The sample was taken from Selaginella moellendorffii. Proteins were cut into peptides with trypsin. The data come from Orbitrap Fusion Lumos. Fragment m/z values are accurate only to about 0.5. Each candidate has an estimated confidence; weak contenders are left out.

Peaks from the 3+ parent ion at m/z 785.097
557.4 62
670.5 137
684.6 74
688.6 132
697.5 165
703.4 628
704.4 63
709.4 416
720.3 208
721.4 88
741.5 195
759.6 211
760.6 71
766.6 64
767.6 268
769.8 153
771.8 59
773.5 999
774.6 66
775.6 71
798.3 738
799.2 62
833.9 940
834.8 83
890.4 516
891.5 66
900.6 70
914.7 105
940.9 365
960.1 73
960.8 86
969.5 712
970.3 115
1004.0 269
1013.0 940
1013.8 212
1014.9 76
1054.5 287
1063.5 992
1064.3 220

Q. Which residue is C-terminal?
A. Lysine, written K.

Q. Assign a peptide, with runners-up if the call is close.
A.
1. DLTSGTLAGVAQLLVGHPFDTIK, probability 0.99

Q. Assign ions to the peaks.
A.
m/z 1063.5: y21++
m/z 833.9: y16++
m/z 1013.0: y20++
m/z 798.3: y15++
m/z 969.5: y19++
m/z 890.4: y17++
m/z 709.4: y21+++
m/z 940.9: y18++
m/z 1054.5: y21-H2O++
m/z 1004.0: y20-H2O++
m/z 759.6: b8
m/z 720.3: y13++
m/z 769.8: y14++
m/z 670.5: b7-H2O
m/z 688.6: b7
m/z 914.7: y8
m/z 684.6: y12++
m/z 557.4: b6-H2O

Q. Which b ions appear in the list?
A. b7 and b8.